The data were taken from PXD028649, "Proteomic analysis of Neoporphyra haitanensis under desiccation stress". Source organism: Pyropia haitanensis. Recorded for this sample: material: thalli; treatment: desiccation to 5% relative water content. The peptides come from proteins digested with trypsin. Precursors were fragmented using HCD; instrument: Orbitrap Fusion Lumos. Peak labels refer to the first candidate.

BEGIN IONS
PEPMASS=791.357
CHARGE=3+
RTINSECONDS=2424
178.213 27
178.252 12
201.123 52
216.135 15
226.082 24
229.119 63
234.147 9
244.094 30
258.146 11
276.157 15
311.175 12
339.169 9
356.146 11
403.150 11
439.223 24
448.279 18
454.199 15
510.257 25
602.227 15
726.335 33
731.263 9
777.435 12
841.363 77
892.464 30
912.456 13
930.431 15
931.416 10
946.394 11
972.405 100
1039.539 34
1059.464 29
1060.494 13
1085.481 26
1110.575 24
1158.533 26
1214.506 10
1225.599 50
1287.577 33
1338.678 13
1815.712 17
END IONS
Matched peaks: 276.16 -> y2 | 439.22 -> y3 | 510.26 -> y4 | 726.34 -> y6 | 841.36 -> y7 | 972.41 -> y8 | 1085.48 -> y9 | 1214.51 -> y10 | 1815.71 -> y15 | 229.12 -> b2 | 912.46 -> b8 | 1158.53 -> b10 | 1287.58 -> b11 | 258.15 -> y2-18 | 201.12 -> a2 | 216.14 -> SK internal | 356.15 -> PEE internal | 403.15 -> DSEA internal
Top hit: VELSKPEEMDELMDSEAYEK
Conf.: 0.99
Could also be: none
Modified residues: none | Theoretical neutral mass: 2371.0447 Da | Explained intensity: 57% | Backbone bonds with an ion: 11 of 19 | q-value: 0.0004 | Source protein: Uncharacterized protein (I4F81_004963, A0ACC3BXF7) | Residues whose order the peaks leave open: V1-E2, L3-K5, P6-E8, M9-D10, S15-E16, E19-K20